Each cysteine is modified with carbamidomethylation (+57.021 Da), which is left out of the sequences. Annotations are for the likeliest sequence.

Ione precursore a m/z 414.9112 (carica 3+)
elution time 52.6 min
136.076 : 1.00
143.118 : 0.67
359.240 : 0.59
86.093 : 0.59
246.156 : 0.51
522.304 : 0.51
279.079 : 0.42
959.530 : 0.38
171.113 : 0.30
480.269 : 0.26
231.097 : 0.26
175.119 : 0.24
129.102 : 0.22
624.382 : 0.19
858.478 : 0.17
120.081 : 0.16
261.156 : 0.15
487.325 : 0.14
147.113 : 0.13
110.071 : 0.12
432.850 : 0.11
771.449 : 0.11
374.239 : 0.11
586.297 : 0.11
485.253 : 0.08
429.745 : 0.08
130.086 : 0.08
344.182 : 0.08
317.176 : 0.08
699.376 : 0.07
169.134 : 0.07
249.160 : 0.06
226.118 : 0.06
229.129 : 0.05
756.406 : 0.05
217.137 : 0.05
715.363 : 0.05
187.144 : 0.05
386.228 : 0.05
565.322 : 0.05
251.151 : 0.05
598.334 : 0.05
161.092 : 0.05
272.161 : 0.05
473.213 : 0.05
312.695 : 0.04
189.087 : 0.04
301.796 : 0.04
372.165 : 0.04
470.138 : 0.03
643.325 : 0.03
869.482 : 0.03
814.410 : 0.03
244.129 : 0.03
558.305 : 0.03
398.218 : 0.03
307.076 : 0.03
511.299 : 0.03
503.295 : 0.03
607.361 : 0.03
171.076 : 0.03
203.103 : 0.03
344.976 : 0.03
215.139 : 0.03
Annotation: {"110.071": "H immonium", "120.081": "F immonium", "129.102": "y1-H2O", "130.086": "y1-NH3", "143.118": "a2", "147.113": "y1", "171.113": "b2", "244.129": "y2-NH3", "261.156": "y2", "272.161": "GIT internal", "312.695": "y5^2+", "372.165": "SFH internal", "374.239": "y3", "386.228": "y6^2+", "398.218": "FHL internal", "429.745": "y7^2+", "473.213": "TSFH internal", "480.269": "y8^2+", "485.253": "SFHL internal", "487.325": "y4", "511.299": "FHLL internal", "565.322": "y10^2+", "607.361": "y5-NH3", "624.382": "y5", "756.406": "b7", "771.449": "y6", "858.478": "y7", "869.482": "b8", "959.530": "y8"}
Candidate: LGITSFHLLNK
Confidence: confident
Could also be: none found
PTMs: none; Molecular formula: C58H95N15O15; Precursor mass error: -1.2 ppm; Share of listed intensity explained: 41%; Protein's organism: Sordaria macrospora

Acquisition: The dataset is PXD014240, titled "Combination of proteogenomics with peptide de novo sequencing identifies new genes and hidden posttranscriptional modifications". The specimen is from Sordaria macrospora. The sample: strain: R19027 (wild type); genotype: wild type; genome: PRJNA391581; material: mycelium; time: 7 days; medium: BMM liquid medium; method: trypsin digestion, pH 8. Proteins were subjected to digestion with trypsin.